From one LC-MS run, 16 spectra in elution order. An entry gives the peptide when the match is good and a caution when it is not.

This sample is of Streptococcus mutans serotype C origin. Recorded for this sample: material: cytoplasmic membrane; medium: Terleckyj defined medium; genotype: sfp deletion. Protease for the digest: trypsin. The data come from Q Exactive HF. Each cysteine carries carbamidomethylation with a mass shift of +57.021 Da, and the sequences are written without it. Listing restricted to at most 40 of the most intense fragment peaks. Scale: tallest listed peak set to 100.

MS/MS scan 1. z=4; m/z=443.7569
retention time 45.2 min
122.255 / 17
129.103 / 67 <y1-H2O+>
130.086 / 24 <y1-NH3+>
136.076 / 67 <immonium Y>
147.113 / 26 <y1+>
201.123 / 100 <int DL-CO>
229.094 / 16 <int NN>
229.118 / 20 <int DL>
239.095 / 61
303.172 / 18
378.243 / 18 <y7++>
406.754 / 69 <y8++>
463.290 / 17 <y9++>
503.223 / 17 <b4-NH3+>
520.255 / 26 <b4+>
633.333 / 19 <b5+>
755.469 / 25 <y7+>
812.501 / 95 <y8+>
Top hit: YKNNIVDLGPNLKGVK [highly likely, 90%]
Formula: C80H134N22O23
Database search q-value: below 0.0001
Organism: Streptococcus mutans
Precursor neutral mass: 1770.998 Da

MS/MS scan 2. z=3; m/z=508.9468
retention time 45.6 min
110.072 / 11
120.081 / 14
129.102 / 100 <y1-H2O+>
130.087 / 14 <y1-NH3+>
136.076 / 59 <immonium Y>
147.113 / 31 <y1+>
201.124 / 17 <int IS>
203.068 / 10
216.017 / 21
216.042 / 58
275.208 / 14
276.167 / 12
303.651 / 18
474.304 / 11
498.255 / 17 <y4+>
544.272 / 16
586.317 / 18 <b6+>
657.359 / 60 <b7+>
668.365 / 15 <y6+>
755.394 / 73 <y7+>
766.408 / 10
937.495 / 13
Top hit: TGKADIAISGLSYTK [highly likely, 90%]
Formula: C67H113N17O23
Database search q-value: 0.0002
Organism: Streptococcus mutans
Precursor neutral mass: 1523.819 Da

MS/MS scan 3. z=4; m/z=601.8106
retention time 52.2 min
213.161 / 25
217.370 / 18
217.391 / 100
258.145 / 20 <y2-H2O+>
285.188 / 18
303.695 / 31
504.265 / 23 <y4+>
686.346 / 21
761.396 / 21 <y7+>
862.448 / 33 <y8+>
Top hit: SSLTQDKQVQAQEVTSAVVEEK [about even, 60%] / something unlisted [about even, 40%]
Precursor neutral mass: 2403.213 Da

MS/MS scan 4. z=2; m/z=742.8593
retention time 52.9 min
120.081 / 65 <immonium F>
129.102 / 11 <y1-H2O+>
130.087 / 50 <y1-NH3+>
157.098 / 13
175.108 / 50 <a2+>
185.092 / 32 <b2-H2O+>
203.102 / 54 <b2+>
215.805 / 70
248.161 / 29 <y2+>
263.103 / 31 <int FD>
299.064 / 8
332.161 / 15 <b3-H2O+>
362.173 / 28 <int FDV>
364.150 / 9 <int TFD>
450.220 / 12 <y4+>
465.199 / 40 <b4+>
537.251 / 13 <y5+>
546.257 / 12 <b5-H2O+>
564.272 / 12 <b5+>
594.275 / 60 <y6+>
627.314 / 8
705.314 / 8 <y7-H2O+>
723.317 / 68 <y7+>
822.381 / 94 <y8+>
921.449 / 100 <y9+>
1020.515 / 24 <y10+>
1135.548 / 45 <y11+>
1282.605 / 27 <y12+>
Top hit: TTFDVVVEGSSDTK [almost certain, 99%]
Formula: C63H101N15O26
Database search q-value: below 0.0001
Precursor neutral mass: 1483.704 Da

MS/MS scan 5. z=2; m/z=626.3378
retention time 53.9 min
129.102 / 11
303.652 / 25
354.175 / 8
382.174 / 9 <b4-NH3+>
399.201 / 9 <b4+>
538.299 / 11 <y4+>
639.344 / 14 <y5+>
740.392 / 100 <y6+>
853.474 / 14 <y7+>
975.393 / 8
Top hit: LGNNITTYISR [highly likely, 90%]
Formula: C54H90N16O18
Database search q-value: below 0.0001
Organism: Streptococcus mutans
Precursor neutral mass: 1250.661 Da

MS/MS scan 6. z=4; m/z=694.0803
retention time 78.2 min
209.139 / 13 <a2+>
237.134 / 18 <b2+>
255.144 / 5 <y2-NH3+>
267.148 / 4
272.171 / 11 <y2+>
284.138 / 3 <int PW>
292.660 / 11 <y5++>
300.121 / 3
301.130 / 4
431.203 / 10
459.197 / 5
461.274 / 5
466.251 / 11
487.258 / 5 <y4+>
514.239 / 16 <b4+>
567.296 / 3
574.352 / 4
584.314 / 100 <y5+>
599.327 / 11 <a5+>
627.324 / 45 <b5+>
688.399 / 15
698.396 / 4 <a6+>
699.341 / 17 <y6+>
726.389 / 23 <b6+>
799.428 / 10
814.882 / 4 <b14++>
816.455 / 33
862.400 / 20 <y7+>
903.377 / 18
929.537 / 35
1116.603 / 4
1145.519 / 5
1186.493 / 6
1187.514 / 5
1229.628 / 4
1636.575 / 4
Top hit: HVYNLVPSDKWSSDPWYDPSQPR [highly likely, 90%]
Formula: C127H177N33O38
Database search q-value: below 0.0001
Organism: Streptococcus mutans
Precursor neutral mass: 2772.292 Da
Probably mixed in: ASGGWLQNLNSLK/2 at m/z 694.37, with b5+ 459.197, y4+ 461.274, y5+ 574.352, y6+ 688.399, y7+ 816.455, y8+ 929.537

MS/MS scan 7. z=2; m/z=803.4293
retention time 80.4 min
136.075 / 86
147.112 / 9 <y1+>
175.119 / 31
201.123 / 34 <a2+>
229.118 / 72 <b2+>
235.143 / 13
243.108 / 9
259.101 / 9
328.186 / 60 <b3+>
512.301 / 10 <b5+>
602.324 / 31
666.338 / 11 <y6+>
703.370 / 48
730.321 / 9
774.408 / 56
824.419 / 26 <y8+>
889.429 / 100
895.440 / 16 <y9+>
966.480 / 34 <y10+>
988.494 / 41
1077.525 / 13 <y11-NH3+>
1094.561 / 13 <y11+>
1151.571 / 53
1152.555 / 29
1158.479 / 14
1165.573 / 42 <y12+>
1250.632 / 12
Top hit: DLVLAQAAGTTSSMIK [almost certain, 99%]
Formula: C68H120N18O24S
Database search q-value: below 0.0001
Organism: Streptococcus mutans
Precursor neutral mass: 1604.844 Da

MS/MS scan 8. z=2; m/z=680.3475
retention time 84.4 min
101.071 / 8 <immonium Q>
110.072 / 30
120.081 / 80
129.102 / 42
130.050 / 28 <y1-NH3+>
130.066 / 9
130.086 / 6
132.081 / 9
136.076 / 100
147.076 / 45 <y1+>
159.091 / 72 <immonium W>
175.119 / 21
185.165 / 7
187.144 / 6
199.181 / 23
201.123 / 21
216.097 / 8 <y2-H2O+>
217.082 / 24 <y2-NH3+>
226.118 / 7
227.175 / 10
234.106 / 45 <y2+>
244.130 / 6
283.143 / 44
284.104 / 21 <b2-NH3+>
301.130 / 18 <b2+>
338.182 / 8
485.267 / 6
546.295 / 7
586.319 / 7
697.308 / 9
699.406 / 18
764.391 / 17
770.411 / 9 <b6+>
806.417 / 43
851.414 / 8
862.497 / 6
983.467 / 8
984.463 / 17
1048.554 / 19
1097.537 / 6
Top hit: WNIDKIADGLSQ [highly likely, 90%]
Formula: C60H94N16O20
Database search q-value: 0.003
Organism: Streptococcus mutans
Precursor neutral mass: 1358.680 Da

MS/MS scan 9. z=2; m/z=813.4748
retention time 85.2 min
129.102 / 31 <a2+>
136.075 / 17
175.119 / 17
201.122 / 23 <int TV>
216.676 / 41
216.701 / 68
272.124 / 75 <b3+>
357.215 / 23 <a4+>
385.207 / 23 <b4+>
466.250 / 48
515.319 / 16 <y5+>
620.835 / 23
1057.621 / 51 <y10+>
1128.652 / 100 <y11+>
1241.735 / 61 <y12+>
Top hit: GVDILADTVKVTLGPK [highly likely, 90%]
Formula: C73H128N18O23
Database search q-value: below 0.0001
Organism: Streptococcus mutans
Precursor neutral mass: 1624.935 Da

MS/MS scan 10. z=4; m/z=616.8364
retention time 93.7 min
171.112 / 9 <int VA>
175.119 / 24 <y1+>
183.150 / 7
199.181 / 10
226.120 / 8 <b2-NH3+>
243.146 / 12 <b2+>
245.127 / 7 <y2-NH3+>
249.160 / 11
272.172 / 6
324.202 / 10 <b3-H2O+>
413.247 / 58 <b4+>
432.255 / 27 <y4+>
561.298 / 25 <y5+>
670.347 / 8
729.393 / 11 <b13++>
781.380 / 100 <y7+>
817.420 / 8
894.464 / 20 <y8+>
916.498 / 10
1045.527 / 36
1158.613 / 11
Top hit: NKVAPPFKEAFVEIIYGEGISR [highly likely, 90%]
Formula: C115H178N28O32
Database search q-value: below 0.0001
Organism: Streptococcus mutans
Precursor neutral mass: 2463.316 Da

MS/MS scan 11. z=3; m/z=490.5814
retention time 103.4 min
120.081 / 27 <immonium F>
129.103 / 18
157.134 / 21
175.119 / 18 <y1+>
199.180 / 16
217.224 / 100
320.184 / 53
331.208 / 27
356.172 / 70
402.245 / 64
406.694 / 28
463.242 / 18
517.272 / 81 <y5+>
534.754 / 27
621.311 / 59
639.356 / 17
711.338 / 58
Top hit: FEDLTLAYLGDGR [about even, 60%] / something unlisted [about even, 40%]
Precursor neutral mass: 1468.722 Da

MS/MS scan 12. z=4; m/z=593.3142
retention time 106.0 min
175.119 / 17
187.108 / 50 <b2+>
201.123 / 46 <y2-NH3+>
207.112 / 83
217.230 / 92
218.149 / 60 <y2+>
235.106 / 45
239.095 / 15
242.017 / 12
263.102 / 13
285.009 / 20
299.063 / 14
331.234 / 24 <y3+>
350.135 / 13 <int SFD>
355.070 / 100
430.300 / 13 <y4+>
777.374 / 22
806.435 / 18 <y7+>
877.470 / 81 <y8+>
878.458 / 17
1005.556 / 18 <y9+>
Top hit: VSFDADKLVENFKAFNDVIAK [highly likely, 90%]
Formula: C109H168N26O33
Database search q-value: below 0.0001
Organism: Streptococcus mutans
Precursor neutral mass: 2369.228 Da

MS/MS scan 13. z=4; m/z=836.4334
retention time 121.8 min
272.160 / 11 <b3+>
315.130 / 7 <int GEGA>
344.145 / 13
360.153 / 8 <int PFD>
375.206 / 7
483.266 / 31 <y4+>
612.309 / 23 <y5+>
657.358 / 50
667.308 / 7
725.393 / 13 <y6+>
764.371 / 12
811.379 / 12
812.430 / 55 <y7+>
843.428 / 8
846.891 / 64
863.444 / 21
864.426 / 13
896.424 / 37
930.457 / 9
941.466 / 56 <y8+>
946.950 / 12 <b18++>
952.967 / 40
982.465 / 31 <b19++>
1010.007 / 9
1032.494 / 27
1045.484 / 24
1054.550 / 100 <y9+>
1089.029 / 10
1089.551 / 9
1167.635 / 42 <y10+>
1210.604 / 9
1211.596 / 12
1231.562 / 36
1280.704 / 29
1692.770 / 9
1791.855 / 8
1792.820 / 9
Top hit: SAIPFDKDRNGFVMGEGAAVLILESLEHAQK [highly likely, 90%]
Formula: C148H236N40O46S
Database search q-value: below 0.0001
Organism: Streptococcus mutans
Precursor neutral mass: 3341.704 Da

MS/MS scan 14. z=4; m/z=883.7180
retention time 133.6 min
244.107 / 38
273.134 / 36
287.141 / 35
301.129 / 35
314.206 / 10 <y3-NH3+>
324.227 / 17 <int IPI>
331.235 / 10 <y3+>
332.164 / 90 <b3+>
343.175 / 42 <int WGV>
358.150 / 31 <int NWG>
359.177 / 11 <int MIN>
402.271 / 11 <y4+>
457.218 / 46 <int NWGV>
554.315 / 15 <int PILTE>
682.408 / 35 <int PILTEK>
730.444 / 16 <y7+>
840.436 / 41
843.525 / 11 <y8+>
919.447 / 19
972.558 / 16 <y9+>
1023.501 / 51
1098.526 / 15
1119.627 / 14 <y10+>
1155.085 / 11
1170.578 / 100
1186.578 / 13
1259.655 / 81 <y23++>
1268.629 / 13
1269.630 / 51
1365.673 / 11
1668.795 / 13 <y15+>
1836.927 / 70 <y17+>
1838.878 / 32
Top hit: SLMINWGVIPILTEKPASTDDMFEIAEKAALK [highly likely, 90%]
Formula: C160H259N37O48S2
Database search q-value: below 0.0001
Organism: Streptococcus mutans
Precursor neutral mass: 3530.843 Da

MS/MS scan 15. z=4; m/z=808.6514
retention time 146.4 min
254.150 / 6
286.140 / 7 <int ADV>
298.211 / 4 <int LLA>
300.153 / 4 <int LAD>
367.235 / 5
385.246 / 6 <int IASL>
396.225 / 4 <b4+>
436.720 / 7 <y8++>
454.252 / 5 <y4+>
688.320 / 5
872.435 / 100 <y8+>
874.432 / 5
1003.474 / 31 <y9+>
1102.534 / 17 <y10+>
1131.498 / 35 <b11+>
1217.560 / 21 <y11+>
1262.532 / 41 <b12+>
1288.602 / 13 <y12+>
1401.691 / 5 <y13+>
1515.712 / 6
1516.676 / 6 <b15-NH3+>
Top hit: IPGQPSDYSEGMIASLLALADVMPTGYHAAR [highly likely, 90%]
Formula: C142H223N37O45S2
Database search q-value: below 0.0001
Organism: Streptococcus mutans
Precursor neutral mass: 3230.576 Da

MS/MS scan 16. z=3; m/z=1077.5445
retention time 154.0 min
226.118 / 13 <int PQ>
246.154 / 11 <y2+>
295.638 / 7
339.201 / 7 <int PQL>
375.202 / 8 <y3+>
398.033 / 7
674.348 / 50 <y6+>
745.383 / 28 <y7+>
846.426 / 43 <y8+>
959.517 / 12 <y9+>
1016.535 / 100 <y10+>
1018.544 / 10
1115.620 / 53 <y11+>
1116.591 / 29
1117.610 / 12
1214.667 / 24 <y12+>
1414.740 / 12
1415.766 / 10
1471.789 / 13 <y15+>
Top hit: SMQTYTAFFNTEPQLGSLVVGITAGLEEAR [highly likely, 90%]
Formula: C143H224N36O47S
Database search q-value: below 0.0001
Organism: Streptococcus mutans
Precursor neutral mass: 3229.612 Da